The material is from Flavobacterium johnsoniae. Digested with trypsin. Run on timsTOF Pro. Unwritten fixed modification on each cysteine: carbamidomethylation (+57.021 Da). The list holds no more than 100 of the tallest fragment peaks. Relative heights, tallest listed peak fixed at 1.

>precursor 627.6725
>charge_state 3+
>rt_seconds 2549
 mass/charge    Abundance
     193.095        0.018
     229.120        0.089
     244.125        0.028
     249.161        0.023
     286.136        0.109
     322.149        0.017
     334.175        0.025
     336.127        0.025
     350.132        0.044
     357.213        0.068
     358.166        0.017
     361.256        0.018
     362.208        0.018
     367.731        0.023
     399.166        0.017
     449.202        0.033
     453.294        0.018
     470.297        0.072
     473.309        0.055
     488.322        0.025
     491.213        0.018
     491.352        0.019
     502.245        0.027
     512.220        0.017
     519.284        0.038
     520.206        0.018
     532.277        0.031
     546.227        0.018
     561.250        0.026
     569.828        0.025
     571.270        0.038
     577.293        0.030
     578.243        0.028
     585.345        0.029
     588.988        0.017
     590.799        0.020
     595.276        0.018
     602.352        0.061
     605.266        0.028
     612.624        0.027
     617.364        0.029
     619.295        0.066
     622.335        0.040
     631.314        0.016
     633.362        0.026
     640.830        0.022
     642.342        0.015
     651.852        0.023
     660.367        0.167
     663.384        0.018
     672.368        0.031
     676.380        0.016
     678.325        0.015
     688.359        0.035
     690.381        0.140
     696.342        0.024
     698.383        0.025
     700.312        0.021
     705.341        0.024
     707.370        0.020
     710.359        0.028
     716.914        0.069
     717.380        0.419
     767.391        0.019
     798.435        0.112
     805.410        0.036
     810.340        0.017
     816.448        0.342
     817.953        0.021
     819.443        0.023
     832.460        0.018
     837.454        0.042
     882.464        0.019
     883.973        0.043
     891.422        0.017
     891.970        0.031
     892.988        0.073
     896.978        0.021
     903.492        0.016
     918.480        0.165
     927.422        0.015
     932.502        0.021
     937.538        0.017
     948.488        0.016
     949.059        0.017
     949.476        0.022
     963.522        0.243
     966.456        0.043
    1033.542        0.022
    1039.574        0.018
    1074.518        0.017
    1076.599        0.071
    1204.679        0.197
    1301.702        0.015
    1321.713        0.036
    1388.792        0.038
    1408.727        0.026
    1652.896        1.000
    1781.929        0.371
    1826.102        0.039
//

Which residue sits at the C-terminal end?
Lysine, written K.

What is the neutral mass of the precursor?
1879.996 Da, the result of (m/z minus 1.00728) times 3.

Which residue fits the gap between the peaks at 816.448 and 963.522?
Observed 147.074, residue mass 147.068, matched to phenylalanine (F).

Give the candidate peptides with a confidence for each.
VEGYIDKIFVDEGAVVK
Confidence: almost certain

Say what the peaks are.
473.309: y5, 602.352: y6 +E, 717.380: y7 +D, 816.448: y8 +V, 963.522: y9 +F, 1076.599: y10 +I, 1204.679: y11 +K, 660.367: y12^2 +D, 716.914: y13^2 +I, 798.435: y14^2 +Y, 1652.896: y15 +G, 1781.929: y16 +E, 229.120: b2 +VE, 286.136: b3 +G, 449.202: b4 +Y, 805.410: b7 +IDK, 918.480: b8 +I, 1408.727: b12, 1301.702: y12-H2O, 651.852: y12-NH3^2, 817.953: y15-H2O^2, 882.464: y16-H2O^2, 696.342: b12-NH3^2, 334.175: int GYI, 357.213: int IDK, 470.297: int IDKI, 488.322: int KIFV, 491.213: int FVDE

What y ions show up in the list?
y5, y6, y7, y8, y9, y10, y11, y12, y13, y14, y15 and y16.